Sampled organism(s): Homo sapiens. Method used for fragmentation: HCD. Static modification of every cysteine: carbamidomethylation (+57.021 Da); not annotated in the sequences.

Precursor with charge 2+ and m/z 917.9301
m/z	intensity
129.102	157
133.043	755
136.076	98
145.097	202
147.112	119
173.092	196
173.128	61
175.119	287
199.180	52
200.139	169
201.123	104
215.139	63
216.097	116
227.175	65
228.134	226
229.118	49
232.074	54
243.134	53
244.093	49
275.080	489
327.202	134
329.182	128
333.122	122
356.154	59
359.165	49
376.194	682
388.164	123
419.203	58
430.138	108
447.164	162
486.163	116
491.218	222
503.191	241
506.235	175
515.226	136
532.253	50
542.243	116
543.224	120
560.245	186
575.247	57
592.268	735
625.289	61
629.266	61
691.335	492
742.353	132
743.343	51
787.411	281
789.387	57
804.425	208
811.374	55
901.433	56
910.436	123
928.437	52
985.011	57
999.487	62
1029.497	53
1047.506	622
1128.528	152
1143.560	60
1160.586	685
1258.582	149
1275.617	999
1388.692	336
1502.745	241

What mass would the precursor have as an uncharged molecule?
Take the m/z, subtract 1.00728, multiply what remains by 2, and you get 1833.846 Da.

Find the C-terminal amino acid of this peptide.
R, that is, arginine.

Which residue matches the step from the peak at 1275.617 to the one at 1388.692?
Difference 113.075, in line with leucine or isoleucine (L/I) (residue mass 113.084).

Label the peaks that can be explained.
1275.617 y11 | 133.043 Imm-C(cam) | 592.268 y5 | 1160.586 y10 | 376.194 y3 | 1047.506 y9 | 691.335 y6 | 275.080 internal-CN | 1388.692 y12 | 175.119 y1 | 1502.745 y13 | 503.191 internal-CNLD | 228.134 internal-NL | 491.218 y4 | 804.425 y7 | 145.097 a2 | 173.092 b2 | 560.245 b5 | 200.139 internal-NL-CO | 447.164 b4 | 1258.582 y11-NH3 | 327.202 internal-NLV | 388.164 internal-CNL | 333.122 b3 | 543.224 b5-NH3 | 216.097 internal-EN-CO | 542.243 b5-H2O | 430.138 b4-NH3 | 201.123 internal-VT | 215.139 internal-LE-CO | 173.128 internal-VT-CO | 1143.560 y10-NH3 | 575.247 y5-NH3 | 901.433 y8-NH3 | 232.074 internal-AC | 1029.497 y9-H2O | 243.134 internal-LE | 532.253 a5 | 244.093 internal-EN | 229.118 internal-LD | 359.165 y3-NH3

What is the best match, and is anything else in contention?
TACNLDLENLVTDSNR
Probability correct: 99%